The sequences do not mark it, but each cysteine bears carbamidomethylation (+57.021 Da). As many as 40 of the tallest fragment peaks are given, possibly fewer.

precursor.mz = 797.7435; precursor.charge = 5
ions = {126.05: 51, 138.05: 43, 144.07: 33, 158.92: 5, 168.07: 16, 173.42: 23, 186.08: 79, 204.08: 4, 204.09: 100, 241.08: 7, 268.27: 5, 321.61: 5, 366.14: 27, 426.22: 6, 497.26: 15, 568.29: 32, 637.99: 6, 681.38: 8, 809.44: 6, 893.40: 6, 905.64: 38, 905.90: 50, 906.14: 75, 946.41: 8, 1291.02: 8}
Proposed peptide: no confident match
Precursor neutral mass: 3983.681 Da

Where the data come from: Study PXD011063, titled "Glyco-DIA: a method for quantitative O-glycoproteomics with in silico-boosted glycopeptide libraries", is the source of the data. Sample organism: Homo sapiens. Method development for quantitative O-glycoproteomics using data-independent acquisition with a spectral library of core1 O-glycopeptides built from cell lines and human serum. Serum digested with trypsin after RapiGest, reduction and alkylation; C18 cleanup; neuraminidase desialylation; Jacalin lectin weak affinity chromatography for T/Tn glycopeptides; high-pH fractionation; Orbitrap Fusion HCD DDA. Experimental condition: material: serum; depletion: top 12 abundant proteins depleted; extract: Jacalin lectin enrichment (T/Tn glycopeptides), high-pH fractionated. The enzyme used for digestion was trypsin. Instrument used: Orbitrap Fusion. Fragmentation used: HCD.